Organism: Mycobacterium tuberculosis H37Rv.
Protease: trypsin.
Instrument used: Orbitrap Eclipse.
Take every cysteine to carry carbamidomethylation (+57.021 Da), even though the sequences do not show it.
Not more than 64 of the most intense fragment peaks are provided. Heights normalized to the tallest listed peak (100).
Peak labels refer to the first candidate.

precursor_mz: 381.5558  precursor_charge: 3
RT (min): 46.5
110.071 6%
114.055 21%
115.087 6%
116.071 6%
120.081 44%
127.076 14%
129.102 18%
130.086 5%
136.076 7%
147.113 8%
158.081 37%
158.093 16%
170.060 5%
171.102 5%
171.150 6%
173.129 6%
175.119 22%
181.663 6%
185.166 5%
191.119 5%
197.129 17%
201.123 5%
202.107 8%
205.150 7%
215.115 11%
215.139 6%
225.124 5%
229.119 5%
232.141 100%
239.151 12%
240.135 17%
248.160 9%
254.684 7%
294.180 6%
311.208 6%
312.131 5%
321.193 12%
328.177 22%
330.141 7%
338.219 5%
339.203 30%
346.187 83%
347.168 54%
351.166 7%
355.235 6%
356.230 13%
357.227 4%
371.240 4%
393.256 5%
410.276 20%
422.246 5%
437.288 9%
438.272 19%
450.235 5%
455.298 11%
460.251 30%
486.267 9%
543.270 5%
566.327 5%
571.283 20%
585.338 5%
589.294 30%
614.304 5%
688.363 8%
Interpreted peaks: {"b2-H2O++": 120.08, "y1-NH3": 158.09, "y1": 175.12, "int. VE-CO": 201.12, "y2-NH3": 215.12, "int. VE": 229.12, "y2": 232.14, "b2-H2O": 239.15, "b2-NH3": 240.14, "y3-NH3": 330.14, "b3-H2O": 338.22, "b3-NH3": 339.20, "y3": 347.17, "b3": 356.23, "b4-H2O": 437.29, "b4-NH3": 438.27, "b4": 455.30, "y4": 460.25, "y5-H2O": 571.28, "y5": 589.29, "y6": 688.36}
Top hit: QKVVVEIDGR
Confidence: 0.99
Modified residues: none | Calculated monoisotopic mass: 1141.6455 Da | Precursor mass error: +0.0 ppm | Intensity explained: 51% | Bonds covered: 7 of 9 | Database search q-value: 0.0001 | From protein: Biotin-dependent acyl-coenzyme A carboxylase alpha3 subunit (accA3, P96890) | Residues: 479-488 | Protein's organism: Mycobacterium tuberculosis